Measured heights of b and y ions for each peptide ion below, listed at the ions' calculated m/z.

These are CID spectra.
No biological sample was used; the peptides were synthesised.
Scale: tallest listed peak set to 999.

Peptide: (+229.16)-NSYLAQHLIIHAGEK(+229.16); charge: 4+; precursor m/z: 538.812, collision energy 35
253.163	20	y(2)++
317.192	60	y(4)++
332.873	20	y(7)+++
376.276	290	y(1)
385.722	140	y(5)++
416.254	180	y(9)+++
431.245	70	b(2)
442.264	100	y(6)++
458.940	10	y(10)+++
482.619	90	y(11)+++
498.806	250	y(7)++
505.318	160	y(2)
507.291	260	b(11)+++
520.314	240	y(12)+++
522.277	250	b(7)++
530.970	120	b(12)+++
549.977	90	b(13)+++
555.348	350	y(8)++
562.340	699	y(3)
574.668	10	y(13)+++
578.819	400	b(8)++
592.991	210	b(14)+++
594.308	270	b(3)
603.679	10	y(14)+++
623.877	589	y(9)++
633.377	569	y(4)
635.361	689	b(9)++
687.906	100	y(10)++
691.903	999	b(10)++
707.393	270	b(4)
723.425	180	y(11)++
760.433	280	b(11)++
770.436	100	y(5)
778.430	150	b(5)
779.967	80	y(12)++
795.951	10	b(12)++
883.520	60	y(6)
906.488	200	b(6)
996.604	30	y(7)

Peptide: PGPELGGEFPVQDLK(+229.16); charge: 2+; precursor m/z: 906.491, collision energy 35
376.276	375	y(1)
381.177	104	b(4)
489.360	500	y(2)
494.261	146	b(5)
551.282	52	b(6)
602.842	31	y(8)++
604.387	114	y(3)
608.304	73	b(7)
631.353	21	y(9)++
659.864	42	y(10)++
716.406	62	y(11)++
732.445	229	y(4)
737.346	375	b(8)
780.927	73	y(12)++
829.454	468	y(13)++
831.514	343	y(5)
884.415	635	b(9)
928.567	999	y(6)
981.468	52	b(10)
1075.635	520	y(7)
1080.536	104	b(11)
1204.677	73	y(8)
1208.595	73	b(12)
1261.699	239	y(9)
1318.720	458	y(10)
1323.622	291	b(13)
1431.804	208	y(11)
1436.706	73	b(14)
1657.900	104	y(13)

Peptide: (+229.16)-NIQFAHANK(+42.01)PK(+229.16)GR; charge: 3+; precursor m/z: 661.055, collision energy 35
232.140	40	y(2)
295.203	10	y(3)++
343.729	120	y(4)++
344.213	470	b(1)
428.782	240	y(5)++
457.297	470	b(2)
470.764	539	b(6)++
485.803	130	y(6)++
506.282	300	b(7)++
521.322	320	y(7)++
563.304	310	b(8)++
585.356	509	b(3)
589.398	559	y(3)
625.370	889	y(9)++
648.357	480	b(9)++
686.451	589	y(4)
696.883	20	b(10)++
698.904	470	y(10)++
732.424	450	b(4)
762.933	490	y(11)++
803.461	999	b(5)
819.476	639	y(12)++
856.557	220	y(5)
875.512	130	b(11)++
904.023	659	b(12)++
940.520	190	b(6)
970.600	370	y(6)
1011.557	110	b(7)
1041.637	330	y(7)
1125.600	50	b(8)
1178.696	130	y(8)
1249.733	80	y(9)
1295.706	110	b(9)
1396.801	30	y(10)

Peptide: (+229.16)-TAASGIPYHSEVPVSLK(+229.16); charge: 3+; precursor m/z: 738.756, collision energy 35
376.276	80	y(1)
386.760	20	y(5)++
473.292	40	b(3)
489.360	40	y(2)
560.324	10	b(4)
564.306	100	b(9)++
576.392	80	y(3)
607.822	120	b(10)++
612.861	50	y(9)++
617.346	90	b(5)
672.343	559	b(11)++
675.460	40	y(4)
694.393	20	y(10)++
721.878	819	b(12)++
730.430	120	b(6)
742.919	10	y(11)++
770.404	30	b(13)++
772.513	999	y(5)
819.938	50	b(14)++
863.454	20	b(15)++
871.581	110	y(6)
919.996	10	b(16)++
942.525	10	y(16)++
990.546	120	b(8)
1000.624	50	y(7)
1087.656	110	y(8)

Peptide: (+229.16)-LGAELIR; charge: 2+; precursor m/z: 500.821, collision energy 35
175.119	380	y(1)
288.203	30	y(2)
343.254	220	b(1)
400.276	60	b(2)
401.287	719	y(3)
471.313	100	b(3)
530.330	30	y(4)
600.355	929	b(4)
601.367	220	y(5)
658.388	470	y(6)
713.440	999	b(5)
826.524	719	b(6)

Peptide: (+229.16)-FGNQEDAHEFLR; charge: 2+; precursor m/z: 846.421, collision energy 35
377.239	80	b(1)
434.260	40	b(2)
435.271	130	y(3)
548.303	60	b(3)
564.314	100	y(4)
572.773	20	y(9)++
629.794	250	y(10)++
658.305	40	y(11)++
676.362	70	b(4)
701.373	80	y(5)
702.823	130	b(10)++
759.365	110	b(11)++
772.410	999	y(6)
805.404	150	b(5)
887.437	100	y(7)
920.431	889	b(6)
991.468	110	b(7)
1016.480	50	y(8)
1128.527	70	b(8)
1144.538	40	y(9)
1257.570	160	b(9)
1258.581	100	y(10)
1315.603	170	y(11)
1404.638	50	b(10)
1517.722	130	b(11)